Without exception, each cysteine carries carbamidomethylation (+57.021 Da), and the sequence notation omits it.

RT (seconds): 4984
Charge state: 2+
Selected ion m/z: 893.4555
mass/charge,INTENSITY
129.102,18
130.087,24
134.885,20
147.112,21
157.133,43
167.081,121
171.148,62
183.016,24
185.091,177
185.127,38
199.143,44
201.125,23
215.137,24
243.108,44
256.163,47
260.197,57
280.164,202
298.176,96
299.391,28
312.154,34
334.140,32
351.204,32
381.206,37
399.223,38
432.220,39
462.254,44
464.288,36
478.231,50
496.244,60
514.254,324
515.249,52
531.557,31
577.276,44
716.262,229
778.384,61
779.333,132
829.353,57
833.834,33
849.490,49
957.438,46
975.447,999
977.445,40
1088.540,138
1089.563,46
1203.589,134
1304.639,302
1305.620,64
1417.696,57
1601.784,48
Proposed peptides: {"ALPSITDIPVSDDSDIK": 0.99}
Formula: C77H128N18O30 | Bonds covered: 11 of 16 | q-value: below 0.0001 | Residues the ladder does not order: A1-L2, P3-S4, P9-V10, S11-D12, S14-D15
Fragment ions:
mz,ion
147.11,y1 +K
260.20,y2 +I
462.25,y4 +SD
577.28,y5 +D
779.33,y7 +SD
975.45,y9 +PV
1088.54,y10 +I
1203.59,y11 +D
1304.64,y12 +T
1417.70,y13 +I
1601.78,y15 +PS
185.13,b2 +AL
129.10,y1-H2O
130.09,y1-NH3
957.44,y9-H2O
351.20,b4-H2O
464.29,b5-H2O
157.13,a2
167.08,int PS-H2O
185.09,int PS
215.14,int IT
280.16,int LPS-H2O
298.18,int LPS
399.22,int PSIT

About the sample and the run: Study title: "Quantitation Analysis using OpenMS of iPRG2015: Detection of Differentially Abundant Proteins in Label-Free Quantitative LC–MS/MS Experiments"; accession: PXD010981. Taxon: Saccharomyces cerevisiae. Protein cleavage by trypsin. Mass spectrometer Q Exactive, fragmentation HCD.